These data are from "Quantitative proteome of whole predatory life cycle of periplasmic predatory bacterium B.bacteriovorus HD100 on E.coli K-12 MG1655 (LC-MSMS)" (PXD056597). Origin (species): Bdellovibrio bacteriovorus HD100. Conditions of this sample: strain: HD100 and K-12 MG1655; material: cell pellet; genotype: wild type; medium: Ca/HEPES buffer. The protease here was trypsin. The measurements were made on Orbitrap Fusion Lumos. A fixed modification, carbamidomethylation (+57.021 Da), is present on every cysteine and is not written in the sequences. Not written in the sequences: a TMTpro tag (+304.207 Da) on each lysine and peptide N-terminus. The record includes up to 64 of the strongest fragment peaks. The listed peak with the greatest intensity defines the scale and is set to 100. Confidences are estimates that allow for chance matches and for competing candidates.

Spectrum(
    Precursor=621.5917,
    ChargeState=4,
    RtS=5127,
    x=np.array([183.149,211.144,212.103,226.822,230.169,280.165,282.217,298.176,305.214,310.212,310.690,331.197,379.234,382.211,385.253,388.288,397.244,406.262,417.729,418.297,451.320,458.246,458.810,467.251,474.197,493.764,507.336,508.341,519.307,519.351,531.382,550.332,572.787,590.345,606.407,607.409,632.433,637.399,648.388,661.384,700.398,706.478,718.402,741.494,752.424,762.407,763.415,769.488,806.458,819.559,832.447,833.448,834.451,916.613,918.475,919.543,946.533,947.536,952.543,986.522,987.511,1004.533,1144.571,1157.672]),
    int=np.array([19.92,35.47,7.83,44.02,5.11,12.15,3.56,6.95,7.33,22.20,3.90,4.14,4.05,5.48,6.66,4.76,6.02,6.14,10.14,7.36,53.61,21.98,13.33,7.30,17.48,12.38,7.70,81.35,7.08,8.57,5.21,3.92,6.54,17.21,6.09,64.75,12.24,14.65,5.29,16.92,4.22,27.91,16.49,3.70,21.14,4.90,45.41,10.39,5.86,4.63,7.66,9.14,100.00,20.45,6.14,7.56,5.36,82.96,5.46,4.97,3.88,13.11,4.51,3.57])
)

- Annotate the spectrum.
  [(280.165, "int(PLS-H2O)"), (298.176, "int(PLS)"), (305.214, "cleaved tag"), (310.690, "y2-NH3++"), (397.244, "int(PLSV)"), (451.320, "y1"), (519.307, "b2"), (590.345, "b3"), (637.399, "y2"), (661.384, "b4"), (700.398, "b5-H2O"), (718.402, "b5"), (752.424, "y3"), (832.447, "b6"), (952.543, "y5"), (986.522, "b8-H2O"), (987.511, "b8-NH3"), (1004.533, "b8")]

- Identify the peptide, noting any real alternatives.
  VDAAGNTAPLSVMTVDWK - 99%
Probably mixed in: TLEDAIPLVVGK (3+), giving y2 508.341, y3 607.409, b3 648.388, y4 706.478, b4 763.415, y5 819.559, b5 834.451, y6 916.613, b6 947.536, b8 1157.672